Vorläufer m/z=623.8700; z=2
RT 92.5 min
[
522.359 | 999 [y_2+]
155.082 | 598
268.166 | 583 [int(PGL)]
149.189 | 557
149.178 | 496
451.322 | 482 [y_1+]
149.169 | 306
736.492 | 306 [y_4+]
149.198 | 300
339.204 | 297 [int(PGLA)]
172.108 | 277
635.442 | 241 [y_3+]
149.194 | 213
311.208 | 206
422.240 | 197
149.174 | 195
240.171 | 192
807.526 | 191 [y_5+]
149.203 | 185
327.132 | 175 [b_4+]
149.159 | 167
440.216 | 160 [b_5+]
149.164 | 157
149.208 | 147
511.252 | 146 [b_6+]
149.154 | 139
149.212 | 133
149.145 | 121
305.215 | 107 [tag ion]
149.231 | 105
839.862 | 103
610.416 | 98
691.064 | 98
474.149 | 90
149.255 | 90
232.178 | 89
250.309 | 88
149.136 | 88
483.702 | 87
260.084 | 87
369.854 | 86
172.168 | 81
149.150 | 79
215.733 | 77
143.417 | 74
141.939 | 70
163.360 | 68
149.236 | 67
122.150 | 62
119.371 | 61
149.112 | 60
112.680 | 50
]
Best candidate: GDPGLATIAK[TMTpro]
Est. probability: 0.98
PTMs: a TMTpro tag on K10 | Elemental formula: C49[13C]7H96N12[15N]2O17 | Theoretical neutral mass: 1245.7253 Da | Cleavages seen: 6 of 9 | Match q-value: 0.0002 | Protein match: Gamma-aminobutyric acid receptor subunit alpha-1 (Gabra1, P62812) | Residues: 381-390 | Observed mass: 1245.725 Da

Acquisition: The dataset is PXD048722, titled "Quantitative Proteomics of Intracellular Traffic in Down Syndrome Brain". Biological source: Mus musculus. Cortex synaptic (Triton-insoluble) fraction; urea/thiourea extraction, barocycler trypsin digestion, TMTpro 16plex labelling, high-pH reversed-phase fractionation with concatenation; nanoLC C18 on Orbitrap Eclipse with FAIMS (CV -45/-60/-75), HCD MS2. The sample: strain: Ts65Dn x B6C3F1 offspring; material: cerebral cortex synaptic fraction; extract: Triton-insoluble synaptic fraction. Digest: trypsin.